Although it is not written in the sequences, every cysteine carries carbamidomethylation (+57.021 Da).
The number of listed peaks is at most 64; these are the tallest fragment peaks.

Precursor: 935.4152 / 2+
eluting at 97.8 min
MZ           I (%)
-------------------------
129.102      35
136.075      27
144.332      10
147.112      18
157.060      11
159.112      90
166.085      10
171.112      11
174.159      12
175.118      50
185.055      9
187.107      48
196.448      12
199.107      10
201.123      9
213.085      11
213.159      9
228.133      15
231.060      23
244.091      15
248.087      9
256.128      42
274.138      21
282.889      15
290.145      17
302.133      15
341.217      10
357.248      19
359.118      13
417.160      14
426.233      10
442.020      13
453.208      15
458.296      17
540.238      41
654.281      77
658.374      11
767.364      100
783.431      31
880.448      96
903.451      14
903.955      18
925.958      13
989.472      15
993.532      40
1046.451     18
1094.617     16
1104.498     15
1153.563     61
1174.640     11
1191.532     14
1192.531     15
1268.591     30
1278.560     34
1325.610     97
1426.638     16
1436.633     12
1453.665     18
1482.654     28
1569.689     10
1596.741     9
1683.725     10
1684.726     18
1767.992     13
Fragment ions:
y1 175.118
y2 290.145
y3 453.208
y4 540.238
y5 654.281
y6 767.364
y7 880.448
y8 993.532
y9 1153.563
y10 1268.591
y11 1325.610
y12 1453.665
y14 1683.725
b2 187.107
b3 302.133
b4 417.160
y12-17 1436.633
a2 159.112
a3 274.138
internal LN 228.133
internal DD 231.060
internal DQ 244.091
internal LLN 341.217
internal DDQ 359.118
immonium Y 136.075
y14 M+1 1684.726
Matches: {"SVDDQGDCLLLNSYDR": 0.99}
Modifications: only the fixed ones
Formula: C76H120N22O31S
Calculated mass: 1868.8211 Da
Intensity explained: 62%
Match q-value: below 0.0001
From protein: Phosphatidylinositol 5-phosphate 4-kinase type-2 gamma (PIP4K2C, A0A671VBN5)
Taxon: Sparus aurata
Observed mass: 1868.816 Da

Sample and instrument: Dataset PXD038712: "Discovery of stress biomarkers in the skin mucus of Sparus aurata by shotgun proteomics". The sample originates from Sparus aurata. Proteins were proteolysed with trypsin. Mass spectrometer: Q Exactive.